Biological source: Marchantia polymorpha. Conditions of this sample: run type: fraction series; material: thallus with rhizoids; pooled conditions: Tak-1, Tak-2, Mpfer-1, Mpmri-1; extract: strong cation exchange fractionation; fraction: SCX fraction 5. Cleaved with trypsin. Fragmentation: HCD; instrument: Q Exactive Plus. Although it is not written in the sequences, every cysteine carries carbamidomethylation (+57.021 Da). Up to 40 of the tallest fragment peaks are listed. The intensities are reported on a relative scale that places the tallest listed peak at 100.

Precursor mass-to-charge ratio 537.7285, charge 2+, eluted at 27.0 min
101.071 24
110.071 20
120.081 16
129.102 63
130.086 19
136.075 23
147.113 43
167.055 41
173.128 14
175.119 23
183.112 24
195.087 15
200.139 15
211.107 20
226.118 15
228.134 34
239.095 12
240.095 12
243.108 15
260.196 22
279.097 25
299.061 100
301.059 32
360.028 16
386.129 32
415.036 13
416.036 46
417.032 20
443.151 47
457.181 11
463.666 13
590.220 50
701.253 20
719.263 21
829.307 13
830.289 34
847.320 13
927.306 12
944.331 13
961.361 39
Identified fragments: y3 (386.129); y4 (443.151); y5 (590.220); y6 (719.263); y7 (847.320); y8 (961.361); b2 (228.134); y6-H2O (701.253); y7-H2O (829.307); y7-NH3 (830.289); y8-NH3 (944.331); b2-NH3 (211.107); a2 (200.139); internal FGHD (457.181); immonium Q (101.071); immonium H (110.071); immonium F (120.081)
Candidate: INQEFGHDD, probability 99%
Monoisotopic mass: 1073.4414 Da
Share of listed intensity explained: 41%
Cleavages seen: 6 of 8
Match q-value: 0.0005
Source protein: DUF4408 domain-containing protein (Mp_1g23370, A0AAF6ATF8)
Protein positions: 856-864